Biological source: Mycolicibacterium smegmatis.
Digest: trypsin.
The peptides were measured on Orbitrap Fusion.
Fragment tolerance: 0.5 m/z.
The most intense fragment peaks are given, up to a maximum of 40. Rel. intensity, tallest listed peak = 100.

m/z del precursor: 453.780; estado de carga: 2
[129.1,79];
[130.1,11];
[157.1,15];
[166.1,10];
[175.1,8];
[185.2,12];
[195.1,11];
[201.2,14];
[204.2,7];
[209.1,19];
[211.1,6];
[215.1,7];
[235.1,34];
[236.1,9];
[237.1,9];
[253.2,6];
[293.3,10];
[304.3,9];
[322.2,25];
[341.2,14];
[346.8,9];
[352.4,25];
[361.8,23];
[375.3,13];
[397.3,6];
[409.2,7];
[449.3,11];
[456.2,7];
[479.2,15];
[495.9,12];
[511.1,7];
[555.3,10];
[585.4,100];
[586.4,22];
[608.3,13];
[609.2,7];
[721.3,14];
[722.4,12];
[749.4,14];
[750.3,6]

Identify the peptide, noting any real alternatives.
1. IAHPLISR [99%]

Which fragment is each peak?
[(175.1, "y1"), (375.3, "y3"), (585.4, "y5"), (293.3, "y5^2"), (361.8, "y6^2"), (397.3, "y7^2"), (185.2, "b2"), (322.2, "b3"), (157.1, "y1-18 or a2"), (586.4, "y5+i")]

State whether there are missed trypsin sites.
Zero.